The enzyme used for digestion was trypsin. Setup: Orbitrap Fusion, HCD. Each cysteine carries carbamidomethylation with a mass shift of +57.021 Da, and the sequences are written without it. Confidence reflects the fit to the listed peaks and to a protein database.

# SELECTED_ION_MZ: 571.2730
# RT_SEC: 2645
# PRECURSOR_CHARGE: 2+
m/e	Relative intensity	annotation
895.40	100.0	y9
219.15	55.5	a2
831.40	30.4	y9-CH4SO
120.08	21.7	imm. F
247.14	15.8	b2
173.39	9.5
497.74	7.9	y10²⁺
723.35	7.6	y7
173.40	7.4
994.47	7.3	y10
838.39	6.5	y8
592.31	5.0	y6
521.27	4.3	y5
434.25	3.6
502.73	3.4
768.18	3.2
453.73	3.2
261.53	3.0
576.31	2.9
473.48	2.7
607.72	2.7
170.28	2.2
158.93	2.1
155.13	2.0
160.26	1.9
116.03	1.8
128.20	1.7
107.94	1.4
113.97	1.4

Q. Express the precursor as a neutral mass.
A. In daltons, 1140.531, from (m/z − 1.00728) × 2.

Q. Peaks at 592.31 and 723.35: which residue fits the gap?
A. Here the gap is 131.04, a match for methionine (M) with its residue mass of 131.04.

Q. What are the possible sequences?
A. FVGDMAAGVM(ox)K
Match probability: 90%
Not ruled out: FVGDM(ox)AAGVMK, probability 5%
Localization is not certain.

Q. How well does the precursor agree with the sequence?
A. Error in ppm: +0.6 (calculated m/z 571.2727).

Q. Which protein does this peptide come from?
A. Uncharacterized protein (FEAC_02510, A0A0D8FY44), residues 57 to 67.

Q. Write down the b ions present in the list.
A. b2.